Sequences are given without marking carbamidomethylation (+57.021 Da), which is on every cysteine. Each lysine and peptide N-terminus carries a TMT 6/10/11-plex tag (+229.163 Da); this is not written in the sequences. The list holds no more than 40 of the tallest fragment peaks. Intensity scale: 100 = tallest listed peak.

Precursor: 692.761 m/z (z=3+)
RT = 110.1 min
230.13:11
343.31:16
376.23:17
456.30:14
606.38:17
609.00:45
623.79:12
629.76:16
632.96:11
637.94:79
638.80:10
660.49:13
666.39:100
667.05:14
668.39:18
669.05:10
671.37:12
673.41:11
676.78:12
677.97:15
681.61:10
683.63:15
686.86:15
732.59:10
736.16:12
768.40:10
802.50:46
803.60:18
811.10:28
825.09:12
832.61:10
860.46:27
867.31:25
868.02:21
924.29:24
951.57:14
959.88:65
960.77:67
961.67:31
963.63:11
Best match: LIFQEGKPVTEK [near certain]
PTMs: only the fixed ones | Molecular formula: C88[13C]12H165N18[15N]3O25 | Calculated mass: 2075.2599 Da | Bond coverage: 7 of 11 | Organism: Homo sapiens | Measured neutral mass: 2075.261 Da | Order not fixed by the main ion series: F3-Q4, G6-K7, P8-V9, T10-E11
Explained peaks:
230.13:11 <?>
343.31:16 <b1>
376.23:17 <y1>
456.30:14 <b2>
606.38:17 <y3>
609.00:45 <y7^2>
623.79:12 <?>
629.76:16 <?>
632.96:11 <?>
637.94:79 <b7^2>
638.80:10 <?>
660.49:13 <?>
666.39:100 <?>
667.05:14 <?>
668.39:18 <?>
669.05:10 <?>
671.37:12 <?>
673.41:11 <y8^2>
676.78:12 <?>
677.97:15 <?>
681.61:10 <?>
683.63:15 <?>
686.86:15 <?>
732.59:10 <?>
736.16:12 <b9^2>
768.40:10 <?>
802.50:46 <y5>
803.60:18 <y5 M+1>
811.10:28 <y10^2>
825.09:12 <?>
832.61:10 <?>
860.46:27 <b5>
867.31:25 <?>
868.02:21 <?>
924.29:24 <?>
951.57:14 <?>
959.88:65 <?>
960.77:67 <?>
961.67:31 <?>
963.63:11 <?>

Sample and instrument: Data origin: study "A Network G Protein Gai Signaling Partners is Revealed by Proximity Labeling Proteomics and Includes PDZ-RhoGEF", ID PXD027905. The specimen is from Homo sapiens. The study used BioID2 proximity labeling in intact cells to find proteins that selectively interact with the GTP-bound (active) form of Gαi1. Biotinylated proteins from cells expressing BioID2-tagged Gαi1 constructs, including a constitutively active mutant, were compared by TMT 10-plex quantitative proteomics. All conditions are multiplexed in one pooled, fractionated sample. Enzymatic digestion was performed using trypsin. Recorded with CID fragmentation (instrument: Orbitrap Fusion). Low-resolution MS/MS; allow 0.5 m/z on fragment masses.